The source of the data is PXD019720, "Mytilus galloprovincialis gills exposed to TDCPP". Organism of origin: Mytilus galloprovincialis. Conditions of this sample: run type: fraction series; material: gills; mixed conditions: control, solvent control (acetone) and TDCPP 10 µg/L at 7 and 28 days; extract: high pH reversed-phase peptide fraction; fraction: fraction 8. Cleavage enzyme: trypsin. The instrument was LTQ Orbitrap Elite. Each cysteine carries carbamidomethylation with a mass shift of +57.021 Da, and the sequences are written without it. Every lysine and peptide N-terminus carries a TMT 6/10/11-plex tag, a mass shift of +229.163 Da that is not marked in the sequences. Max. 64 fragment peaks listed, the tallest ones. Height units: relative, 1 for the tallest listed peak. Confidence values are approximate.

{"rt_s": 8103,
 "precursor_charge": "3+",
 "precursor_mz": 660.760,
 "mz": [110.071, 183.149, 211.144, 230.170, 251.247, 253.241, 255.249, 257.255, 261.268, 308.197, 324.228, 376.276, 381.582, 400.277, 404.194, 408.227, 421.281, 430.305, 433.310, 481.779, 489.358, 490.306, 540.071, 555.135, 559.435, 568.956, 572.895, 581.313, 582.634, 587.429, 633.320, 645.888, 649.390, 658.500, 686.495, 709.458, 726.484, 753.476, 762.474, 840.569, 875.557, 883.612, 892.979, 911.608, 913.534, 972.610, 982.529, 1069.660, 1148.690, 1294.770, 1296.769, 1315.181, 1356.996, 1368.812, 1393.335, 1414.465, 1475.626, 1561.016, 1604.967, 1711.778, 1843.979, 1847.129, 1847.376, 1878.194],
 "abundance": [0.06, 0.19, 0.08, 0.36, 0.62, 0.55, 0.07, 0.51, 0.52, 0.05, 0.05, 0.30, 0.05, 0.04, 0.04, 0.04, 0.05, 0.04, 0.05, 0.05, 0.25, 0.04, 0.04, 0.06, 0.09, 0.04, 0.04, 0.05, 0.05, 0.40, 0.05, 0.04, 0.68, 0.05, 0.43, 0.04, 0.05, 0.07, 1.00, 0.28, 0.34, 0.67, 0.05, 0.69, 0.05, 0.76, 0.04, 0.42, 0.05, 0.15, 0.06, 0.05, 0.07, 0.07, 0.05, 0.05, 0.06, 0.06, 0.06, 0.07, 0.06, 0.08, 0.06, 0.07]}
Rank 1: KVPGAPPILCLK - 99%
Molecular formula: C84[13C]12H165N18[15N]3O20S; Monoisotopic mass: 1979.2574 Da; Backbone bonds with an ion: 10 of 11; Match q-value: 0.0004; From protein: Selenoprotein F/M domain-containing protein (MGAL_10B046878, A0A8B6G4G0); Location: 23-34; Organism: Mytilus galloprovincialis; Observed mass: 1979.258 Da; Residues the ladder does not order: P3-G4
Matched peaks: int. PI-CO at 183.149, int. PI at 211.144, cleaved tag at 230.170, int. PPI at 308.197, int. PIL at 324.228, y1 at 376.276, int. PPIL at 421.281, y2 at 489.358, a1 at 559.435, int. PPILC at 581.313, b1 at 587.429, y3 at 649.390, a2 at 658.500, b2 at 686.495, y4 at 762.474, b4 at 840.569, y5 at 875.557, a5 at 883.612, b5 at 911.608, y6 at 972.610, y7 at 1069.660, y10 at 1294.770